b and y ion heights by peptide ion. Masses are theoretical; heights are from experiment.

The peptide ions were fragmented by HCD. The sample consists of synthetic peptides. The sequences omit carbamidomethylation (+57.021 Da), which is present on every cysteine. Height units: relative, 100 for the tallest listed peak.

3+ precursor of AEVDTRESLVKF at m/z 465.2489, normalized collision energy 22
166.086 [2%] [y1]
201.087 [37%] [b2]
253.670 [1%] [y4++]
294.181 [4%] [y2]
297.186 [1%] [y5++]
300.155 [2%] [b3]
336.669 [1%] [b6++]
393.250 [1%] [y3]
401.190 [1%] [b7++]
415.182 [1%] [b4]
439.758 [1%] [y7++]
444.707 [1%] [b8++]
490.282 [18%] [y8++]
501.249 [1%] [b9++]
506.334 [1%] [y4]
547.796 [26%] [y9++]
550.783 [1%] [b10++]
593.366 [1%] [y5]
597.330 [100%] [y10++]
614.830 [1%] [b11++]
661.851 [14%] [y11++]
722.408 [1%] [y6]
888.406 [1%] [b8]
979.557 [1%] [y8]
1001.490 [1%] [b9]
1100.558 [1%] [b10]

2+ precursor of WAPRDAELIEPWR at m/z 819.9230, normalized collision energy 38
175.119 [72%] [y1]
258.124 [9%] [b2]
361.198 [4%] [y2]
413.696 [1%] [b7++]
458.251 [100%] [y3]
470.238 [3%] [b8++]
511.278 [6%] [b4]
587.294 [13%] [y4]
626.305 [16%] [b5]
691.365 [22%] [y11++]
697.342 [3%] [b6]
700.378 [13%] [y5]
726.883 [8%] [y12++]
813.462 [24%] [y6]
826.384 [26%] [b7]
939.468 [24%] [b8]
942.504 [8%] [y7]
1013.541 [23%] [y8]
1052.552 [14%] [b9]
1128.568 [21%] [y9]
1181.595 [46%] [b10]
1464.727 [3%] [b12]

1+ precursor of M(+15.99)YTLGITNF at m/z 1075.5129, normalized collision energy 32
166.086 [2%] [y1]
280.129 [10%] [y2]
311.106 [100%] [b2]
381.177 [11%] [y3]
412.154 [63%] [b3]
494.261 [1%] [y4]
525.238 [7%] [b4]
551.282 [1%] [y5]
582.259 [27%] [b5]
664.366 [2%] [y6]
695.343 [4%] [b6]
796.391 [1%] [b7]

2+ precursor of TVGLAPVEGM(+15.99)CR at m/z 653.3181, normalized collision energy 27
175.119 [7%] [y1]
201.123 [22%] [b2]
258.145 [26%] [b3]
371.229 [13%] [b4]
432.689 [36%] [y7++]
442.266 [13%] [b5]
468.207 [14%] [y8++]
539.206 [3%] [y4]
553.260 [3%] [y10++]
668.249 [9%] [y5]
864.370 [100%] [y7]
935.407 [32%] [y8]
1105.513 [22%] [y10]

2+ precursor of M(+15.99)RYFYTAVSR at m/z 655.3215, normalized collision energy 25
175.119 [83%] [y1]
304.144 [24%] [b2]
432.257 [15%] [y4]
581.804 [17%] [y9++]
696.367 [21%] [y6]
843.436 [43%] [y7]
949.424 [38%] [b7]
1006.499 [100%] [y8]
1048.492 [43%] [b8]
1135.524 [37%] [b9]

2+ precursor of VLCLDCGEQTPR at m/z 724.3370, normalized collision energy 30
175.119 [6%] [y1]
213.160 [20%] [b2]
272.172 [26%] [y2]
373.190 [27%] [b3]
501.278 [12%] [y4]
538.245 [5%] [y9++]
618.261 [23%] [y10++]
687.342 [38%] [y6]
847.373 [50%] [y7]
962.400 [100%] [y8]
1075.484 [75%] [y9]
1235.514 [60%] [y10]

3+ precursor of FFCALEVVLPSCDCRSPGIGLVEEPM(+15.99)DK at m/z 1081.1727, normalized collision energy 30
147.113 [2%] [y1]
262.140 [3%] [y2]
295.144 [20%] [b2]
409.175 [2%] [y3]
455.175 [36%] [b3]
506.228 [56%] [y4]
526.212 [23%] [b4]
635.271 [14%] [y5]
639.296 [16%] [b5]
650.826 [1%] [y12++]
764.313 [9%] [y6]
768.339 [22%] [b6]
852.408 [9%] [y15++]
863.382 [7%] [y7]
867.407 [24%] [b7]
909.922 [1%] [y16++]
966.475 [13%] [b8]
989.937 [3%] [y17++]
1033.487 [12%] [y9]
1079.559 [5%] [b9]
1081.979 [100%] [y19++]
1138.521 [40%] [y20++]
1188.056 [40%] [y21++]
1237.590 [26%] [y22++]
1300.645 [6%] [y12]
1302.111 [28%] [y23++]
1358.653 [12%] [y24++]
1394.172 [7%] [y25++]
1474.187 [4%] [y26++]
1703.809 [3%] [y15]

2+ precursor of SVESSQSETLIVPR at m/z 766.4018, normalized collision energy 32
175.119 [14%] [y1]
187.108 [62%] [b2]
272.172 [100%] [y2]
316.150 [23%] [b3]
371.240 [81%] [y3]
403.182 [8%] [b4]
484.324 [29%] [y4]
490.214 [2%] [b5]
521.798 [1%] [y9++]
597.408 [20%] [y5]
618.273 [2%] [b6]
673.352 [1%] [y12++]
698.456 [37%] [y6]
705.305 [2%] [b7]
827.499 [28%] [y7]
834.348 [1%] [b8]
914.531 [78%] [y8]
935.395 [1%] [b9]
1042.589 [33%] [y9]
1048.479 [2%] [b10]
1129.621 [32%] [y10]
1161.563 [1%] [b11]
1216.653 [49%] [y11]
1345.696 [27%] [y12]

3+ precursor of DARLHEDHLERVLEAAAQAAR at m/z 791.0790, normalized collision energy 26
175.119 [8%] [y1]
343.172 [3%] [b3]
578.333 [11%] [y11++]
658.363 [6%] [y7]
686.839 [3%] [b11++]
722.358 [6%] [b6]
736.374 [3%] [b12++]
767.926 [100%] [y14++]
787.406 [4%] [y8]
825.440 [9%] [y15++]
837.385 [38%] [b7]
857.437 [5%] [b14++]
928.474 [3%] [b16++]
958.490 [3%] [y17++]
963.993 [3%] [b17++]
1015.032 [4%] [y18++]
1063.541 [2%] [b19++]
1099.059 [5%] [b20++]
1216.571 [2%] [b10]